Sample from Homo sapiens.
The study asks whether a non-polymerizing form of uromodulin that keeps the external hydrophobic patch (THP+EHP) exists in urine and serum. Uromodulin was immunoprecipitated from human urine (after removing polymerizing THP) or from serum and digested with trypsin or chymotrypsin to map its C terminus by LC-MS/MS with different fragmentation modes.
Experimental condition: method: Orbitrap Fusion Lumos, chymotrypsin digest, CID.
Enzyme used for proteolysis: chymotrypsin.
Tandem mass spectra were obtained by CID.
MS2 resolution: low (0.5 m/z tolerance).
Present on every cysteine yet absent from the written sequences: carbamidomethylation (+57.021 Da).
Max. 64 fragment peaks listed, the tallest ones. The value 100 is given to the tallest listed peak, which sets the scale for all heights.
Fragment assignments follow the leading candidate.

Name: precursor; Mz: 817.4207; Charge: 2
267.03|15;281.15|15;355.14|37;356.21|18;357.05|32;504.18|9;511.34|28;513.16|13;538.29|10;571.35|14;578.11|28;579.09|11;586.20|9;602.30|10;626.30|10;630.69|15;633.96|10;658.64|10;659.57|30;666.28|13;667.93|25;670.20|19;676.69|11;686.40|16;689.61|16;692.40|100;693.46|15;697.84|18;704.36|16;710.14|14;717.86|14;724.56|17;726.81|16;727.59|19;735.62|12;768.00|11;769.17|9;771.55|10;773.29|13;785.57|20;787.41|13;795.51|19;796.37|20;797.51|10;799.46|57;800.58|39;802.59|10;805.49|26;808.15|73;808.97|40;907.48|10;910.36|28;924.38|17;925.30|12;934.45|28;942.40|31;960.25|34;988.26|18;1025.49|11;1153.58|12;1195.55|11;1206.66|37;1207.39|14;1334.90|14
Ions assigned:
- 692.40: y5
- 808.15: parent-H2O^2+
- 1206.66: y10
- 942.40: b8
- 934.45: y7
- 805.49: y6
- 667.93: y11^2+
- 724.56: y12^2+
- 693.46: y5 M+1
- 1195.55: b10
What it could be:
#1 WLQGSQELPREKY [0.99]
Mods: none
Molecular formula: C74H112N20O22
Calculated monoisotopic mass: 1632.8260 Da
Intensity explained: 28%
Backbone bonds with an ion: 7 of 12
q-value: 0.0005
Neutral mass: 1632.827 Da
Termini: one end was not made by the enzyme
Residues the ladder does not order: G4-Q6, P9-R10, E11-Y13